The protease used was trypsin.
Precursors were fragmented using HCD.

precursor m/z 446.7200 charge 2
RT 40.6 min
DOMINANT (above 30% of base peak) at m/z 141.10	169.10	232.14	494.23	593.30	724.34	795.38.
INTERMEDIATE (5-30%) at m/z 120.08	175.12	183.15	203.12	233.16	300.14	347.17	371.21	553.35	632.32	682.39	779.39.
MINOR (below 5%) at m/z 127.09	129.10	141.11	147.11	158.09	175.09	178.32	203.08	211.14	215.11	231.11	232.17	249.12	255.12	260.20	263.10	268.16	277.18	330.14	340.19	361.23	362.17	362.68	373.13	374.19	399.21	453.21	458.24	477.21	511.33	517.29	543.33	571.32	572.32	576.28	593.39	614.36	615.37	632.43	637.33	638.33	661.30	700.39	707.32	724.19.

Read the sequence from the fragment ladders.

The precursor's neutral mass is 891.425 Da, given m/z 446.7200 and charge 2+.

y ladder, starting at 19.018 for water plus a proton, read from the C-terminus:
y1 175.12: +156.10 = R
y2 232.14: +57.02 = G
y3 347.17: +115.03 = D
y4 494.23: +147.06 = F
y5 593.30: +99.07 = V
y6 724.34: +131.04 = M
y7 795.38: +71.04 = A
Final y -> MH+: 97.05 = P

Here is the b series, read from the N-terminus and starting from a proton (1.007):
b2 169.10: +168.09 = a gap that fits A + P (order open)
b3 300.14: +131.04 = M
b4 399.21: +99.07 = V
b6 661.30: +262.09 = a gap that fits D + F, or M + M (order open)
Interval from the last b ion to the full peptide (MH+ less H2O): 213.12 = a gap that fits G + R, or N + V (order open)

The matching sequence is PAMVFDGR, which has a calculated mass of 891.427 Da.

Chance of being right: 99%
Assignments: 120.08 is immonium F | 141.10 is a2 | 158.09 is y1-NH3 | 169.10 is b2 | 175.09 is AM-CO internal | 175.12 is y1 | 203.08 is AM internal | 203.12 is MV-CO internal | 215.11 is y2-NH3 | 231.11 is MV internal | 232.14 is y2 | 263.10 is FD internal | 300.14 is b3 | 330.14 is y3-NH3 | 347.17 is y3 | 362.17 is VFD internal | 362.68 is y6(2+) | 371.21 is a4 | 399.21 is b4 | 477.21 is y4-NH3 | 494.23 is y4 | 576.28 is y5-NH3 | 593.30 is y5 | 661.30 is b6 | 707.32 is y6-NH3 | 724.34 is y6 | 795.38 is y7